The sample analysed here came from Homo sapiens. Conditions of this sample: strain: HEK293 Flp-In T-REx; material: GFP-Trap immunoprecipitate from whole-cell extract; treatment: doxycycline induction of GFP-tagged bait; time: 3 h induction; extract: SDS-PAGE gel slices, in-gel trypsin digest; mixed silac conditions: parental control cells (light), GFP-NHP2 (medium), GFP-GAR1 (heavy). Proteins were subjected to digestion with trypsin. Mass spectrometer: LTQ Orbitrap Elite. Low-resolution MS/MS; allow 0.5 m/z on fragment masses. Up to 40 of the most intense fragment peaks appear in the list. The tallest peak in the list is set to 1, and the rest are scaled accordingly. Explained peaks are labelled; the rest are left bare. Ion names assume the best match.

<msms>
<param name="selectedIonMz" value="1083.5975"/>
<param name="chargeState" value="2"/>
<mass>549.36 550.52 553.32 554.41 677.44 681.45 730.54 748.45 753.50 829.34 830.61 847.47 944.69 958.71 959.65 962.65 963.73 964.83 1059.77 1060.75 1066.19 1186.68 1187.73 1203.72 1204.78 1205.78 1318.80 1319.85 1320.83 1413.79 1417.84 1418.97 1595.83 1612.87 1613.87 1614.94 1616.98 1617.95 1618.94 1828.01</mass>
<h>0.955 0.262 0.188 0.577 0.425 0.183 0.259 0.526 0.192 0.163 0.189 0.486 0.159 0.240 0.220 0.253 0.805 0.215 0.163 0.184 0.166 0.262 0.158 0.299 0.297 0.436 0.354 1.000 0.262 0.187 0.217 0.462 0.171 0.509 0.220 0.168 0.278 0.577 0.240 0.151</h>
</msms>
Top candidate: no reliable match
Neutral mass: 2165.180 Da